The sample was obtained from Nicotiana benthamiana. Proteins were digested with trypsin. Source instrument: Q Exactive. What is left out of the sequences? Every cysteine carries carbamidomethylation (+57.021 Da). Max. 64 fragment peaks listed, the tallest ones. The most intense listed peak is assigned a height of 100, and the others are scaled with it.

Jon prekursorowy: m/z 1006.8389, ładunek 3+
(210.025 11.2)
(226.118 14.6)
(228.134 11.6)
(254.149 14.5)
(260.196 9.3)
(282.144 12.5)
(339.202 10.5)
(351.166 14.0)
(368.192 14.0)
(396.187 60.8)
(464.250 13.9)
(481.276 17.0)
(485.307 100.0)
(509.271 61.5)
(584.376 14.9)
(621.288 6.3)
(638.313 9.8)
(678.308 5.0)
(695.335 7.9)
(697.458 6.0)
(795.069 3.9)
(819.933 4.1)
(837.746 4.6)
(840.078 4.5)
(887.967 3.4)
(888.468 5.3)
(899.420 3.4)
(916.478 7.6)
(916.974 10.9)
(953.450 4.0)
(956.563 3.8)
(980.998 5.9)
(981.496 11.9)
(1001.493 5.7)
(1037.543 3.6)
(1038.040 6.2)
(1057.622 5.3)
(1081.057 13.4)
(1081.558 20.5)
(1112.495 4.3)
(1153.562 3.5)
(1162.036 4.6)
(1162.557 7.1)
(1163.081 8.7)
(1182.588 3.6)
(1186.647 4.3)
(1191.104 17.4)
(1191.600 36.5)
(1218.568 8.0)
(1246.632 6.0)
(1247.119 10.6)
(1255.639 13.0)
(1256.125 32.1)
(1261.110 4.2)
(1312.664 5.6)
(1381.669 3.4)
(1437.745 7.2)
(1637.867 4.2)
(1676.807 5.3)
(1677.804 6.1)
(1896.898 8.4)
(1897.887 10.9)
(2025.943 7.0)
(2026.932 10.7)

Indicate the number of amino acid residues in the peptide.
It has 28 residues.

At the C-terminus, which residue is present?
Lysine, symbol K.

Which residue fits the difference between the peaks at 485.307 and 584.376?
The gap amounts to 99.069; the matching residue is valine (V) at residue mass 99.068.

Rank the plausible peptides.
[Gln->pyro-Glu]-QGINIEGYSIEGHSIGGHETCVIVPQLK (0.99)

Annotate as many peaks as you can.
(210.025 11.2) [unassigned]
(226.118 14.6) [int. PQ]
(228.134 11.6) [int. IN]
(254.149 14.5) [a3]
(260.196 9.3) [y2]
(282.144 12.5) [b3]
(339.202 10.5) [int. PQL]
(351.166 14.0) [unassigned]
(368.192 14.0) [a4]
(396.187 60.8) [b4]
(464.250 13.9) [unassigned]
(481.276 17.0) [a5]
(485.307 100.0) [y4]
(509.271 61.5) [b5]
(584.376 14.9) [y5]
(621.288 6.3) [b6-NH3]
(638.313 9.8) [b6]
(678.308 5.0) [b7-NH3]
(695.335 7.9) [b7]
(697.458 6.0) [y6]
(795.069 3.9) [unassigned]
(819.933 4.1) [unassigned]
(837.746 4.6) [unassigned]
(840.078 4.5) [unassigned]
(887.967 3.4) [y16²⁺]
(888.468 5.3) [y16²⁺ iso1]
(899.420 3.4) [unassigned]
(916.478 7.6) [y17²⁺]
(916.974 10.9) [y17²⁺ iso1]
(953.450 4.0) [unassigned]
(956.563 3.8) [y8]
(980.998 5.9) [y18²⁺]
(981.496 11.9) [y18²⁺ iso1]
(1001.493 5.7) [unassigned]
(1037.543 3.6) [y19²⁺]
(1038.040 6.2) [y19²⁺ iso1]
(1057.622 5.3) [unassigned]
(1081.057 13.4) [y20²⁺]
(1081.558 20.5) [y20²⁺ iso1]
(1112.495 4.3) [unassigned]
(1153.562 3.5) [unassigned]
(1162.036 4.6) [unassigned]
(1162.557 7.1) [unassigned]
(1163.081 8.7) [unassigned]
(1182.588 3.6) [y22-NH3²⁺]
(1186.647 4.3) [y10]
(1191.104 17.4) [y22²⁺]
(1191.600 36.5) [y22²⁺ iso1]
(1218.568 8.0) [unassigned]
(1246.632 6.0) [unassigned]
(1247.119 10.6) [unassigned]
(1255.639 13.0) [unassigned]
(1256.125 32.1) [unassigned]
(1261.110 4.2) [unassigned]
(1312.664 5.6) [unassigned]
(1381.669 3.4) [unassigned]
(1437.745 7.2) [y13]
(1637.867 4.2) [y15]
(1676.807 5.3) [unassigned]
(1677.804 6.1) [unassigned]
(1896.898 8.4) [unassigned]
(1897.887 10.9) [unassigned]
(2025.943 7.0) [unassigned]
(2026.932 10.7) [unassigned]

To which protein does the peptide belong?
Ribonuclease Z, chloroplastic (LOC104210754, A0A1U7UZ54, Nicotiana sylvestris), residues 81 to 108; the same sequence is also encoded elsewhere (other genes: 1).